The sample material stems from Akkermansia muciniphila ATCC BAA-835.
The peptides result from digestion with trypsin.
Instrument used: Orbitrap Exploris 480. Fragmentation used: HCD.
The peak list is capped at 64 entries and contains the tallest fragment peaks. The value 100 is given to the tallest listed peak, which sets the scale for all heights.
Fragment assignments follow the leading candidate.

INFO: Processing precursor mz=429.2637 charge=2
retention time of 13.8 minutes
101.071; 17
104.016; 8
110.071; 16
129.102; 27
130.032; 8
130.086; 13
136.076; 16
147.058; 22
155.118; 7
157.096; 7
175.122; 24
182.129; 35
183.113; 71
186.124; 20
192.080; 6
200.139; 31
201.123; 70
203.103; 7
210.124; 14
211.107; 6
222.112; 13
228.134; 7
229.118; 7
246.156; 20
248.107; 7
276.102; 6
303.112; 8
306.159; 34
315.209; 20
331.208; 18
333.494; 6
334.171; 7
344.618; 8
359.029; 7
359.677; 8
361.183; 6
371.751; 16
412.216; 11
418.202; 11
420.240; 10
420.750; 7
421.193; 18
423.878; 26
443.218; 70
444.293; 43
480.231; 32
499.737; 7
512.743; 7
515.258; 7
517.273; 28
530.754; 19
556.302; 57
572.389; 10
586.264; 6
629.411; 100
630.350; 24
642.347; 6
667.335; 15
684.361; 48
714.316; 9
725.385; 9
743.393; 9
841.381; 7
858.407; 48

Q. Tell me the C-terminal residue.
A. Arginine, i.e. R.

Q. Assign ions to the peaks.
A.
  175.122 y1
  201.123 a2
  211.107 b2-H2O
  229.118 b2
  315.209 y6^2
  331.208 y3
  371.751 y7^2
  420.750 parent-NH3^2
  444.293 y4
  572.389 y5
  629.411 y6

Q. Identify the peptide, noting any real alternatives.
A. DIGKIGVR
Conf.: confident, 99%
Other possibilities: -

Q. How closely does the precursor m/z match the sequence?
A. Calculated m/z 429.2638 implies an error of -0.2 ppm.

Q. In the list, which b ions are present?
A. b2.

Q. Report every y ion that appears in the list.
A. y1, y3, y4, y5, y6 and y7.